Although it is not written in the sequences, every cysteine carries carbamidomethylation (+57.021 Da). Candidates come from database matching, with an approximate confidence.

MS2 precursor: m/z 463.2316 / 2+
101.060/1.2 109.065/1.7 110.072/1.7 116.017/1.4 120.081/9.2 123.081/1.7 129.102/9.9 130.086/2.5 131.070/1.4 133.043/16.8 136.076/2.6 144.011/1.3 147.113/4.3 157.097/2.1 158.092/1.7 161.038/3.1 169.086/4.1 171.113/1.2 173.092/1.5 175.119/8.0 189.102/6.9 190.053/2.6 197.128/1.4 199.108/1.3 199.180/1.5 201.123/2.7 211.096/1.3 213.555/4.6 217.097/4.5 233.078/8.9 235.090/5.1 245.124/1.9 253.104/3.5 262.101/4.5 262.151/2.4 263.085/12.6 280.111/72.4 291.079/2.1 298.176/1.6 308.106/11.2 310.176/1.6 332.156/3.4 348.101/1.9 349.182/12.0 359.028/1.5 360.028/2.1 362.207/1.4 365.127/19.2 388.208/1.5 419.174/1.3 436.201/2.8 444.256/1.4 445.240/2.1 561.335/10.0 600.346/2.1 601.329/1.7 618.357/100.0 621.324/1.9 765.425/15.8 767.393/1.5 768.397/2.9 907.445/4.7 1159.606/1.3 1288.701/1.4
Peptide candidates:
1. CFGVLSSR (confidence 99%)
Precursor mass error: -0.1 ppm | Share of listed intensity explained: 72% | Bond coverage: 6 of 7 | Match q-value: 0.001 | Protein match: DNA damage-binding protein 1 (DDB1, Q16531) | Measured neutral mass: 924.449 Da | Cleavage: one end was not made by the enzyme | Residues whose order the peaks leave open: V4-L5
Fragment matches:
101.060/1.2 [unassigned] 109.065/1.7 [unassigned] 110.072/1.7 [unassigned] 116.017/1.4 [unassigned] 120.081/9.2 [imm F] 123.081/1.7 [unassigned] 129.102/9.9 [int(GV-CO)] 130.086/2.5 [unassigned] 131.070/1.4 [unassigned] 133.043/16.8 [a1+] 136.076/2.6 [unassigned] 144.011/1.3 [unassigned] 147.113/4.3 [unassigned] 157.097/2.1 [int(GV)] 158.092/1.7 [y1-NH3+] 161.038/3.1 [unassigned] 169.086/4.1 [unassigned] 171.113/1.2 [unassigned] 173.092/1.5 [unassigned] 175.119/8.0 [y1+] 189.102/6.9 [unassigned] 190.053/2.6 [unassigned] 197.128/1.4 [unassigned] 199.108/1.3 [unassigned] 199.180/1.5 [unassigned] 201.123/2.7 [int(LS)] 211.096/1.3 [unassigned] 213.555/4.6 [unassigned] 217.097/4.5 [unassigned] 233.078/8.9 [unassigned] 235.090/5.1 [unassigned] 245.124/1.9 [y2-NH3+] 253.104/3.5 [unassigned] 262.101/4.5 [unassigned] 262.151/2.4 [y2+] 263.085/12.6 [unassigned] 280.111/72.4 [a2+] 291.079/2.1 [unassigned] 298.176/1.6 [unassigned] 308.106/11.2 [b2+] 310.176/1.6 [unassigned] 332.156/3.4 [y3-NH3+] 348.101/1.9 [unassigned] 349.182/12.0 [y3+] 359.028/1.5 [unassigned] 360.028/2.1 [unassigned] 362.207/1.4 [unassigned] 365.127/19.2 [b3+] 388.208/1.5 [unassigned] 419.174/1.3 [unassigned] 436.201/2.8 [unassigned] 444.256/1.4 [y4-H2O+] 445.240/2.1 [y4-NH3+] 561.335/10.0 [y5+] 600.346/2.1 [y6-H2O+] 601.329/1.7 [y6-NH3+] 618.357/100.0 [y6+] 621.324/1.9 [unassigned] 765.425/15.8 [y7+] 767.393/1.5 [unassigned] 768.397/2.9 [unassigned] 907.445/4.7 [unassigned] 1159.606/1.3 [unassigned] 1288.701/1.4 [unassigned]

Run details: Organism(s): Homo sapiens. The sample: strain: U2OS; material: cell lysate pull-down (bound fraction); extract: nanotrap immunoprecipitation. Digestion was done with trypsin. MS used: Q Exactive HF. Note that fragments of known charge are reported as if singly charged.